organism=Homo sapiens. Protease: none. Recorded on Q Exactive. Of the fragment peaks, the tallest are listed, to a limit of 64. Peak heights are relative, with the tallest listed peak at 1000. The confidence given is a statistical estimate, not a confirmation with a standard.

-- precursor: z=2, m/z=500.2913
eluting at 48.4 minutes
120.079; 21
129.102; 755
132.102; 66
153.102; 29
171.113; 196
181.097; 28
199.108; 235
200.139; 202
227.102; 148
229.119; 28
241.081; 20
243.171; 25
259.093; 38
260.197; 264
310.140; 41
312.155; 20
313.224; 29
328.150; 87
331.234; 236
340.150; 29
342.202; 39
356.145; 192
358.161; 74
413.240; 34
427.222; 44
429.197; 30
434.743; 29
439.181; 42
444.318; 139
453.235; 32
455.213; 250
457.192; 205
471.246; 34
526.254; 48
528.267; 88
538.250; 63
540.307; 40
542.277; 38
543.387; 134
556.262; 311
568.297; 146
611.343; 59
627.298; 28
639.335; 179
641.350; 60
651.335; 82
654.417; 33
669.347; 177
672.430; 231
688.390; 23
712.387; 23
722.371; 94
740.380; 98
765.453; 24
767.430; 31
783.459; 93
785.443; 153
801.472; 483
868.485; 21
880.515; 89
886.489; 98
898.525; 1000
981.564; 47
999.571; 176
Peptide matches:
1. TPEEVIAKL 0.99
Modified residues: none
Formula: C45H78N10O15
Calculated mass: 998.5648 Da
Share of listed intensity explained: 81%
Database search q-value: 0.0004
Source protein: AP-4 complex subunit epsilon-1 (AP4E1, Q9UPM8)
Location: 529-537
Organism: Homo sapiens
Neutral mass: 998.568 Da
Stretches of unproven order: none
Assigned peaks: 132.102 (y1); 171.113 (a2); 181.097 (b2-H2O); 199.108 (b2); 200.139 (internal AK); 227.102 (internal PE); 229.119 (internal EV); 241.081 (internal EE-H2O); 243.171 (y2-NH3); 259.093 (internal EE); 260.197 (y2); 310.140 (b3-H2O); 313.224 (y3-H2O); 328.150 (b3); 331.234 (y3); 340.150 (internal EEV-H2O); 342.202 (internal EVI); 356.145 (internal PEE); 358.161 (internal EEV); 413.240 (internal EVIA); 429.197 (a4); 434.743 (b8^2); 439.181 (b4-H2O); 444.318 (y4); 455.213 (internal PEEV); 457.192 (b4); 471.246 (internal EEVI); 528.267 (a5); 538.250 (b5-H2O); 543.387 (y5); 556.262 (b5); 568.297 (internal PEEVI); 639.335 (internal PEEVIA); 641.350 (a6); 651.335 (b6-H2O); 654.417 (y6-H2O); 669.347 (b6); 672.430 (y6); 712.387 (a7); 722.371 (b7-H2O); 740.380 (b7); 783.459 (y7-H2O); 801.472 (y7); 868.485 (b8); 880.515 (y8-H2O); 898.525 (y8); 999.571 (precursor)